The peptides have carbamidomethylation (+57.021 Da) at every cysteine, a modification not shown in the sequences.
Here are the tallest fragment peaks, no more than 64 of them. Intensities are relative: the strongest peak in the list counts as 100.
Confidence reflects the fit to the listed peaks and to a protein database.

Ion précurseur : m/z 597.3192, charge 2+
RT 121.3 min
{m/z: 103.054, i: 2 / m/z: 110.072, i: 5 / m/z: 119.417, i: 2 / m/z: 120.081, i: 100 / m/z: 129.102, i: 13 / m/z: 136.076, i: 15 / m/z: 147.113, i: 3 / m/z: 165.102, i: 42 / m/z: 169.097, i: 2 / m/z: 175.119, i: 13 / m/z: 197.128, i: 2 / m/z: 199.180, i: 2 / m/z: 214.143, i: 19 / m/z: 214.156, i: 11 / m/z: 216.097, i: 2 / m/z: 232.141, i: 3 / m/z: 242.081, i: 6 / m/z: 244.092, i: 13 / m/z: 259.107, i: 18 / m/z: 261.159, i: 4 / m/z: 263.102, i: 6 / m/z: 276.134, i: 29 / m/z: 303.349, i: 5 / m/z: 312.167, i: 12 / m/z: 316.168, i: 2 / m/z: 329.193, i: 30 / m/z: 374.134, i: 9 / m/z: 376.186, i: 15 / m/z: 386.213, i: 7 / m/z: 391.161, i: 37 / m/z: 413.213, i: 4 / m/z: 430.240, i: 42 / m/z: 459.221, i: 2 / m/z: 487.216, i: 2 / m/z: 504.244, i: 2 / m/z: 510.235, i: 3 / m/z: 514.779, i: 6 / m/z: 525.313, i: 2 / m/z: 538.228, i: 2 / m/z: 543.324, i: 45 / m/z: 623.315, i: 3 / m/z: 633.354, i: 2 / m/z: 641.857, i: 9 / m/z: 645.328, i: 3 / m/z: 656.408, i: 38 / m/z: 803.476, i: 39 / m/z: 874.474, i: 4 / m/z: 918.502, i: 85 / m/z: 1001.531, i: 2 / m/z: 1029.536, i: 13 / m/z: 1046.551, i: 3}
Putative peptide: FQDFLITPGR, 99%
Chemical formula: C56H84N14O15 | Monoisotopic mass: 1192.6241 Da | Share of listed intensity explained: 77% | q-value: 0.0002 | Precursor neutral mass: 1192.624 Da | Order taken from the database: F1-Q2
Ions assigned:
* 175.119 = y1
* 232.141 = y2
* 329.193 = y3
* 430.240 = y4
* 543.324 = y5
* 656.408 = y6
* 803.476 = y7
* 918.502 = y8
* 276.134 = b2
* 391.161 = b3
* 538.228 = b4
* 312.167 = y3-NH3
* 413.213 = y4-NH3
* 525.313 = y5-H2O
* 1029.536 = y9-NH3
* 514.779 = y9-H2O²⁺
* 259.107 = b2-NH3
* 374.134 = b3-NH3
* 510.235 = a4
* 216.097 = internal-QD-CO
* 244.092 = internal-QD
* 261.159 = internal-FL
* 263.102 = internal-DF
* 376.186 = internal-DFL
* 504.244 = internal-QDFL
* 120.081 = imm(F)

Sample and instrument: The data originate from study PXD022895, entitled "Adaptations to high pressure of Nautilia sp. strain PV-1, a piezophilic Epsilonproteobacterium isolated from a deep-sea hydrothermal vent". The biological source of the sample is Nautilia sp. PV-1. Proteins were subjected to digestion with trypsin. Instrument of acquisition: Q Exactive HF.